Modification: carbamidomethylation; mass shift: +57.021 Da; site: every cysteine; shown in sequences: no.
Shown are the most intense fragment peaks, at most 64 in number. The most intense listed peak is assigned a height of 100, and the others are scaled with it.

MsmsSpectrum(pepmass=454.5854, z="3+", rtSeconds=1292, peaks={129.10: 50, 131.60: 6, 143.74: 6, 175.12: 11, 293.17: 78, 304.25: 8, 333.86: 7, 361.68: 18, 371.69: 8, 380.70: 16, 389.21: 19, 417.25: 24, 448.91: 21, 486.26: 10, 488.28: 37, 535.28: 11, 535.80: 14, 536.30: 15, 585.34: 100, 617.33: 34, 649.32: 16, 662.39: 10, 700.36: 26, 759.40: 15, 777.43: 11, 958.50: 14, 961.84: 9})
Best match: KYIEKDPALER (confidence 99%)
Backbone bonds with an ion: 7 of 10 | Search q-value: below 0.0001 | Stretches of unproven order: I3-K5, L9-E10
Peak identities: {"175.12": "y1+", "293.17": "y5++", "380.70": "b6-NH3++", "389.21": "b6++", "417.25": "y3+", "448.91": "precursor-NH3+++", "488.28": "y4+", "535.80": "y9++", "536.30": "y9++ isotope", "585.34": "y5+", "617.33": "y10++", "662.39": "b5+", "700.36": "y6+", "759.40": "b6-H2O+"}

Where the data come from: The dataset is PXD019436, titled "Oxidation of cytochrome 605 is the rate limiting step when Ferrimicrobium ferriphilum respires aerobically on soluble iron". Sample origin: Ferrimicrobium acidiphilum DSM 19497. Conditions of this sample: strain: DSM 19497; material: cells. Proteolytic enzyme: trypsin. Instrument: Orbitrap Fusion (fragmentation by HCD).